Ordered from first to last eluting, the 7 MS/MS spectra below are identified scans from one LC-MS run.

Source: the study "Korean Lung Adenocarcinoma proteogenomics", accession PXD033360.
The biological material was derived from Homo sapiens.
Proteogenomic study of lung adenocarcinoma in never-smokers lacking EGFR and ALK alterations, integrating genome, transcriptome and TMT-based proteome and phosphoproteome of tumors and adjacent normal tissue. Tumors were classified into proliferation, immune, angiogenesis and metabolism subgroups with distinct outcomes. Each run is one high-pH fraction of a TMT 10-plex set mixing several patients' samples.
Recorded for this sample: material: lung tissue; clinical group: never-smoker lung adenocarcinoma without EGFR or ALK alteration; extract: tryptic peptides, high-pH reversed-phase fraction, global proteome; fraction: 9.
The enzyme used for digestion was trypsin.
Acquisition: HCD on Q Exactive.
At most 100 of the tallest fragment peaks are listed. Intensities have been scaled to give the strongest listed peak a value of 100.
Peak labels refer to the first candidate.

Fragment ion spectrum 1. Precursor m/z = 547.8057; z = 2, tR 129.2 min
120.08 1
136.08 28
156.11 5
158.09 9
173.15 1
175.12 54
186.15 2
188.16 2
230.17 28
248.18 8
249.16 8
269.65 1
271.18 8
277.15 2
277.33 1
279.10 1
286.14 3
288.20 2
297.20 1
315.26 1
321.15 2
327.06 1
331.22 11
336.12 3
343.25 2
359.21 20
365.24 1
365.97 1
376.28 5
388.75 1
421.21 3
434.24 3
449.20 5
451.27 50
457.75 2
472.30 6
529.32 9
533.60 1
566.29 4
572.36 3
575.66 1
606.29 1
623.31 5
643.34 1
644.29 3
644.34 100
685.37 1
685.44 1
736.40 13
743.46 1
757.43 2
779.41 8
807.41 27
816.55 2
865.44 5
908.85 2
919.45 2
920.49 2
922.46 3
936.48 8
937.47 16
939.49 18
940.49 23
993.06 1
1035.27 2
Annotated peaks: 136.08 [immonium Y], 158.09 [y1-NH3], 175.12 [y1], 230.17 [intact tag], 249.16 [int. YI-CO], 271.18 [y2-NH3], 277.15 [int. YI], 279.10 [int. DY], 286.14 [int. IGD], 288.20 [y2], 331.22 [a1], 336.12 [int. GDY], 359.21 [b1], 434.24 [y3-NH3], 449.20 [int. IGDY], 451.27 [y3], 472.30 [b2], 529.32 [b3], 566.29 [y4], 606.29 [y5-NH3], 623.31 [y5], 644.34 [b4], 736.40 [y6], 779.41 [a5], 807.41 [b5], 920.49 [b6]
Peptide call: (tmt)-EIGDYIR [99%]
Precursor error: -0.2 ppm | Bonds covered: 6 of 6 | Order not fixed by the main ion series: none

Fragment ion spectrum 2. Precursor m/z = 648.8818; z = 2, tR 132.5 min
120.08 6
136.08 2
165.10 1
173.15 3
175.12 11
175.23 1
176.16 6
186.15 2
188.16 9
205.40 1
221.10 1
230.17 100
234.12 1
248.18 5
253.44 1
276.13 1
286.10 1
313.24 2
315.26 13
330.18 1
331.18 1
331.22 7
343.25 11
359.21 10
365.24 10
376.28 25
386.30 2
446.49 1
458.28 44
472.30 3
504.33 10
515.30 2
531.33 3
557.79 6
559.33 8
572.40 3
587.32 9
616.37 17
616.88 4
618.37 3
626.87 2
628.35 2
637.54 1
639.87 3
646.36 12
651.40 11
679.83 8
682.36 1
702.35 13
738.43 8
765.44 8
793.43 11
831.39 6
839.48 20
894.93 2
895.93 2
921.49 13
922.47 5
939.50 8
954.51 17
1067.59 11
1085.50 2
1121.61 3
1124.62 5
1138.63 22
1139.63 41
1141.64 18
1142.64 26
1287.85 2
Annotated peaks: 120.08 [immonium F], 230.17 [intact tag], 315.26 [a1], 343.25 [b1], 376.28 [y1], 458.28 [b2], 504.33 [y2], 531.33 [a3], 559.33 [b3], 618.37 [a4], 628.35 [b4-H2O], 639.87 [p-H2O²⁺], 646.36 [b4], 651.40 [y3], 738.43 [y4], 765.44 [a5], 793.43 [b5], 839.48 [y5], 921.49 [b6], 954.51 [y6]
Peptide call: (tmt)-LDTSFQK(tmt) [99%]
Precursor error: -0.0 ppm | Bonds covered: 6 of 6 | Order not fixed by the main ion series: none

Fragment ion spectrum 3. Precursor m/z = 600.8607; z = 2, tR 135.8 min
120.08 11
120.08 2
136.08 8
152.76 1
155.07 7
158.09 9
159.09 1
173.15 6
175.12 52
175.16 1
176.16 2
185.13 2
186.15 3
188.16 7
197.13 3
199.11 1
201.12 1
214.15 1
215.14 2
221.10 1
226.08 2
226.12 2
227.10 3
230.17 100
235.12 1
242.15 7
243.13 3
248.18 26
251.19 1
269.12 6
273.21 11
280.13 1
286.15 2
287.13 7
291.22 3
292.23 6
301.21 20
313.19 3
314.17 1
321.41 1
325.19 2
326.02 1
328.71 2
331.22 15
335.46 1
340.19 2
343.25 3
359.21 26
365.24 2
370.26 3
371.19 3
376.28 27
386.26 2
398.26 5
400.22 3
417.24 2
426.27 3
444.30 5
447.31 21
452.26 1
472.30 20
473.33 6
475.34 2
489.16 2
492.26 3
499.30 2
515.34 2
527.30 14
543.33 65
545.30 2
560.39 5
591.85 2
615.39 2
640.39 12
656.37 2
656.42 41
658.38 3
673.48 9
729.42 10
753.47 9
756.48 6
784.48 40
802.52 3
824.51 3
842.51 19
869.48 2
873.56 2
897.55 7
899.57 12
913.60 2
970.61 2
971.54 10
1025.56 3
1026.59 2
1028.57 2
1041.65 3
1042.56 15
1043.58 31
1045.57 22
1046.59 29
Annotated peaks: 158.09 [y1-NH3], 175.12 [y1], 185.13 [int. LA], 214.15 [int. IQ-CO], 215.14 [int. IE-CO], 230.17 [intact tag], 242.15 [int. IQ], 243.13 [int. IE], 286.15 [y2-H2O], 287.13 [y2-NH3], 313.19 [int. AIQ], 331.22 [a1], 359.21 [b1], 371.19 [int. QIE], 400.22 [y3-NH3], 417.24 [y3], 426.27 [int. LAIQ], 444.30 [a2], 472.30 [b2], 515.34 [a3], 543.33 [b3], 545.30 [y4], 591.85 [p-H2O²⁺], 656.42 [b4], 729.42 [y6], 756.48 [a5], 784.48 [b5], 842.51 [y7], 897.55 [b6]
Peptide call: (tmt)-ELAIQIER [99%]
Precursor error: -0.7 ppm | Bonds covered: 7 of 7 | Order not fixed by the main ion series: none

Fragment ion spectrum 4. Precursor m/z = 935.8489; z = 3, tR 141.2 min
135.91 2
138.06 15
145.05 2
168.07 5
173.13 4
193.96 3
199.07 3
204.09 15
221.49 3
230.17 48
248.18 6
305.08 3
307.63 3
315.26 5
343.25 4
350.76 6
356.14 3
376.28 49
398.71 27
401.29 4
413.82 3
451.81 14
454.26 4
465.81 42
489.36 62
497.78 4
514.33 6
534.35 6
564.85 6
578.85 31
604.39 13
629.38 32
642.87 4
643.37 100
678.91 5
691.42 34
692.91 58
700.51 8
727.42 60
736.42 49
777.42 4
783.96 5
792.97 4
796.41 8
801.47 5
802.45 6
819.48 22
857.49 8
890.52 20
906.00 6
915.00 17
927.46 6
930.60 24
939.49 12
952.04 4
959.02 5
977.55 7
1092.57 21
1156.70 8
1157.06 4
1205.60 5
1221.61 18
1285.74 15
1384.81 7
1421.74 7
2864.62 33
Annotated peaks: 230.17 [intact tag], 315.26 [a1], 343.25 [b1], 350.76 [b2²⁺], 356.14 [int. EPE], 376.28 [y1], 401.29 [b3²⁺], 465.81 [b4²⁺], 489.36 [y2], 514.33 [b5²⁺], 578.85 [b6²⁺], 604.39 [y3], 643.37 [b7²⁺], 691.42 [y4], 692.91 [b8²⁺], 700.51 [b2], 727.42 [b9-H2O²⁺], 736.42 [b9²⁺], 783.96 [b10-H2O²⁺], 792.97 [b10²⁺], 801.47 [y5-H2O], 802.45 [y5-NH3], 819.48 [y5], 857.49 [b11²⁺], 890.52 [y6], 906.00 [b12-H2O²⁺], 915.00 [b12²⁺], 930.60 [b4], 977.55 [y7], 1092.57 [y8], 1156.70 [b6], 1221.61 [y9], 1285.74 [b7], 1384.81 [b8], 1421.74 [y11]
Peptide call: (tmt)-LK(tmt)TEPEEVSIEDSAQSDLK(tmt) [99%]
Precursor error: -0.5 ppm | Bonds covered: 18 of 18 | Order not fixed by the main ion series: none

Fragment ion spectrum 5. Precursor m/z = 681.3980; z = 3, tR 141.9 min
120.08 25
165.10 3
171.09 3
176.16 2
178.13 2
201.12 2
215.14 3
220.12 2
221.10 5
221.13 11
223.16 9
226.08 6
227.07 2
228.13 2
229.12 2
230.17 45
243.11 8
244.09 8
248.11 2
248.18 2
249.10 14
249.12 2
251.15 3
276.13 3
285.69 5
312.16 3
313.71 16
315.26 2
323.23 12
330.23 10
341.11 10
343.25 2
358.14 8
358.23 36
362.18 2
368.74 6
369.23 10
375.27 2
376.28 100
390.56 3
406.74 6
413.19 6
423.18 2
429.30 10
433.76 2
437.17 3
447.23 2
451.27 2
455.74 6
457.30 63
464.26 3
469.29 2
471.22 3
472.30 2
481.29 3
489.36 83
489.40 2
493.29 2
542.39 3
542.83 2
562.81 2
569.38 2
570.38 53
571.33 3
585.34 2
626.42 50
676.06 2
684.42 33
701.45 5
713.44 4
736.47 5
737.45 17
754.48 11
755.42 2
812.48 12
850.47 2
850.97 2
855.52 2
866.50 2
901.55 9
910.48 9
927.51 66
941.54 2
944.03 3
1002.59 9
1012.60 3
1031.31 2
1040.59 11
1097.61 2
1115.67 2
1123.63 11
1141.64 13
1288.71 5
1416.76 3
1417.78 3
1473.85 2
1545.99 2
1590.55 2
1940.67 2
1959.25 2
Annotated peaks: 120.08 [immonium F], 201.12 [int. DL-CO], 215.14 [int. LT], 221.13 [int. TF-CO], 223.16 [int. HI-CO], 228.13 [int. LN], 229.12 [int. DL], 230.17 [intact tag], 243.11 [int. NQ], 244.09 [int. QD], 249.12 [int. TF], 251.15 [int. HI], 276.13 [int. FQ], 313.71 [y3²⁺], 330.23 [a1], 358.14 [int. NQD], 358.23 [b1], 369.23 [y4-NH3²⁺], 376.28 [y1], 413.19 [int. FQH], 429.30 [a2], 451.27 [y5²⁺], 457.30 [b2], 471.22 [int. LNQD], 489.36 [y2], 493.29 [y6-NH3²⁺], 542.39 [a3], 570.38 [b3], 626.42 [y3], 684.42 [b4], 736.47 [y4-H2O], 737.45 [y4-NH3], 754.48 [y4], 812.48 [b5], 901.55 [y5], 910.48 [b6-NH3], 927.51 [b6], 1002.59 [y6], 1012.60 [a7], 1040.59 [b7], 1115.67 [y7], 1123.63 [b8-H2O], 1141.64 [b8], 1288.71 [b9], 1416.76 [b10]
Peptide call: (tmt)-QVLNQDLTFQHIK(tmt) [99%]
Precursor error: -0.2 ppm | Bonds covered: 12 of 12 | Order not fixed by the main ion series: none

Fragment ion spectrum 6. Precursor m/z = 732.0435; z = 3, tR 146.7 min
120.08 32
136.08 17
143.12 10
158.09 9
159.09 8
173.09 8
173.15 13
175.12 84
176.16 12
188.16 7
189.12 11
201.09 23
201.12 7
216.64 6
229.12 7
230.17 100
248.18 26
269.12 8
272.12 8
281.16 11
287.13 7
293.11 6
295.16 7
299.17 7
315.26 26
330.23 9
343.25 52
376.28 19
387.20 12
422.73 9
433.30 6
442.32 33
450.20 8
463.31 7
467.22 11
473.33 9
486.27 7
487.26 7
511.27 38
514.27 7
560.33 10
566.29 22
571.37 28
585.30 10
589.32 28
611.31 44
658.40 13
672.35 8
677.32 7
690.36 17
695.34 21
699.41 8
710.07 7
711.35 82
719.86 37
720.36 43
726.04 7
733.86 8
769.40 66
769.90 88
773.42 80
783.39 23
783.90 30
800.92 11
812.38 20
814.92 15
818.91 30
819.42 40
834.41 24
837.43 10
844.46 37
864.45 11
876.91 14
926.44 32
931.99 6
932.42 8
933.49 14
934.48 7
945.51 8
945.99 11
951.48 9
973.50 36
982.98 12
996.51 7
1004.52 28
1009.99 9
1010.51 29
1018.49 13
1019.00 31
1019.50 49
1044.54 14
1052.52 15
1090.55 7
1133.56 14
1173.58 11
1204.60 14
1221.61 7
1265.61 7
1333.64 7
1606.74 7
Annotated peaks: 136.08 [immonium Y], 158.09 [y1-NH3], 173.09 [int. AE-CO], 175.12 [y1], 201.09 [int. AE], 201.12 [int. VE-CO], 229.12 [int. VE], 230.17 [intact tag], 272.12 [int. AEA], 287.13 [y2-NH3], 293.11 [int. YE], 315.26 [a1], 343.25 [b1], 442.32 [b2], 450.20 [y3-NH3], 467.22 [y3], 511.27 [y8²⁺], 566.29 [y4], 571.37 [b3], 611.31 [y10²⁺], 658.40 [b4], 677.32 [y5-H2O], 695.34 [y5], 711.35 [y12²⁺], 726.04 [p-H2O³⁺], 773.42 [b5], 812.38 [y14²⁺], 814.92 [b13²⁺], 834.41 [y6-NH3], 844.46 [b6], 864.45 [b14²⁺], 876.91 [y15²⁺], 926.44 [y16²⁺], 945.51 [a7], 945.99 [b15²⁺], 973.50 [b7], 1004.52 [y8-NH3], 1010.51 [b16²⁺], 1044.54 [b8], 1133.56 [y9-NH3], 1173.58 [b9], 1204.60 [y10-NH3], 1221.61 [y10], 1333.64 [y11-NH3], 1606.74 [y14-NH3]
Peptide call: (tmt)-LVESDAEAEAVREVYER [99%]
Precursor error: -1.3 ppm | Bonds covered: 14 of 16 | Order not fixed by the main ion series: A10-R12

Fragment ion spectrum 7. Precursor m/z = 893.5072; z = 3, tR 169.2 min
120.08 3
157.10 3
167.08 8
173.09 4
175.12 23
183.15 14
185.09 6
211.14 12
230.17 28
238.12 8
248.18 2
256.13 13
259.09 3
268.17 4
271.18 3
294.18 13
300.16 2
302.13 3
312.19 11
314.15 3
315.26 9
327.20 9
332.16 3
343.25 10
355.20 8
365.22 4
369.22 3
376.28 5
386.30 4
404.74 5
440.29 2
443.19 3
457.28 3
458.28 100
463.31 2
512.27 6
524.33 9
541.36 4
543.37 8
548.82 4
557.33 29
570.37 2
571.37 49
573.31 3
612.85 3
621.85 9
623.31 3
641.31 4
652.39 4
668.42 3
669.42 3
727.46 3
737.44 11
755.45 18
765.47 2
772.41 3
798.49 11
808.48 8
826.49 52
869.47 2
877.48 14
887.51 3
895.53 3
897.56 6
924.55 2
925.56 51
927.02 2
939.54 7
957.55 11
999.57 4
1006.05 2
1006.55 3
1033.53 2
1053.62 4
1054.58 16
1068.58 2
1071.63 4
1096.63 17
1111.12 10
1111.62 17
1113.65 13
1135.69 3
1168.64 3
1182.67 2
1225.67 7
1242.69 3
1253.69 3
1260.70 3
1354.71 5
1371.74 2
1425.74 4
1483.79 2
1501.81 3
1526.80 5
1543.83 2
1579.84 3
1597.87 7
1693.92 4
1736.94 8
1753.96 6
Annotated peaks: 120.08 [immonium F], 157.10 [int. PS-CO], 167.08 [int. PS-H2O], 173.09 [int. TA], 175.12 [y1], 183.15 [int. IP-CO], 185.09 [int. PS], 211.14 [int. IP], 230.17 [intact tag], 238.12 [int. PSA-H2O], 256.13 [int. PSA], 259.09 [int. EE], 268.17 [int. AVP], 271.18 [y4²⁺], 294.18 [int. PLT-H2O], 302.13 [int. TAE], 312.19 [int. PLT], 314.15 [int. PSF-H2O], 315.26 [a1], 332.16 [int. PSF], 343.25 [b1], 355.20 [int. PSAV], 458.28 [b2], 512.27 [int. PLTAE], 524.33 [y4-NH3], 541.36 [y4], 543.37 [a3], 548.82 [y9-NH3²⁺], 557.33 [y9²⁺], 571.37 [b3], 573.31 [int. PSFLQ], 612.85 [y10-H2O²⁺], 621.85 [y10²⁺], 641.31 [int. PLTAEE], 652.39 [y5-NH3], 668.42 [b4], 669.42 [y5], 727.46 [a5], 737.44 [b5-H2O], 755.45 [b5], 765.47 [y6-NH3], 772.41 [y13²⁺], 798.49 [a6], 808.48 [b6-H2O], 826.49 [b6], 877.48 [y15²⁺], 887.51 [p-H2O³⁺], 897.56 [a7], 925.56 [b7], 927.02 [y16²⁺], 999.57 [y8-NH3], 1006.05 [y18²⁺], 1006.55 [y18²⁺ 13C], 1054.58 [y19²⁺], 1096.63 [y9-NH3], 1111.12 [y20²⁺], 1111.62 [y20²⁺ 13C], 1113.65 [y9], 1135.69 [b9], 1168.64 [y21²⁺], 1225.67 [y10-NH3], 1242.69 [y10], 1354.71 [y11-NH3], 1371.74 [y11], 1425.74 [y12-NH3], 1526.80 [y13-NH3], 1543.83 [y13], 1736.94 [y15-NH3], 1753.96 [y15]
Peptide call: (tmt)-LDIPSAVPLTAEEPSFLQPLRR [99%]
Precursor error: -0.3 ppm | Bonds covered: 14 of 21 | Order not fixed by the main ion series: P8-L9, T10-A11, P14-L17, P19-R21